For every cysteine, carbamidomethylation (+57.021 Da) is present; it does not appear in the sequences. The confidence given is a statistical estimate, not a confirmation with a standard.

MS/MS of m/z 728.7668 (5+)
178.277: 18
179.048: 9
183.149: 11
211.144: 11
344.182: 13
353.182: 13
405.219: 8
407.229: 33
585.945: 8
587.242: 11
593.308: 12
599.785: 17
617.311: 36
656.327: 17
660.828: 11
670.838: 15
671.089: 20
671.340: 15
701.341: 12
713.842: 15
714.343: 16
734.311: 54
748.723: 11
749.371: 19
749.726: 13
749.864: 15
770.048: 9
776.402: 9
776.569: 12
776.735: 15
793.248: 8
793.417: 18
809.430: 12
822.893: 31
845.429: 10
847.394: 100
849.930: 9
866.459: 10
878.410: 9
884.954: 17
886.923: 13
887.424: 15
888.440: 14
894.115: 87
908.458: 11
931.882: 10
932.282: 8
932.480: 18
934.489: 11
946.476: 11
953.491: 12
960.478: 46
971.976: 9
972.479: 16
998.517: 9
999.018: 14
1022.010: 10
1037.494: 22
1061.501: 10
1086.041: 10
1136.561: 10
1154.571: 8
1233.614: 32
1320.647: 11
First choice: (carb)-EREEFLIPIYHQVAVQFADLHDTPGRMQEK
Match confidence: uncertain, 50%
Alternative assignments: none found
Measured neutral mass: 3638.798 Da
Marked peaks: 183.149 -> internal IP-CO | 211.144 -> internal IP | 587.242 -> b4 | 599.785 -> y10 2+ | 656.327 -> y11 2+ | 713.842 -> y12 2+ | 714.343 -> y12 2+ isotope | 734.311 -> b5 | 822.893 -> y14 2+ | 845.429 -> y7 | 847.394 -> b6 | 878.410 -> y15-NH3 2+ | 884.954 -> b14 2+ | 886.923 -> y15 2+ | 887.424 -> y15 2+ isotope | 894.115 -> y23 3+ | 932.480 -> a7 | 934.489 -> b15 2+ | 946.476 -> y8 | 960.478 -> b7 | 971.976 -> y17 2+ | 972.479 -> y17 2+ isotope | 998.517 -> b16 2+ | 999.018 -> b16 2+ isotope | 1061.501 -> y9

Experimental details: Species listed for the study: Homo sapiens and Mus musculus. The sample: genotype: JMJD5 catalytically dead mutant. Proteins were proteolysed with trypsin. Instrument: Orbitrap Fusion Lumos, HCD.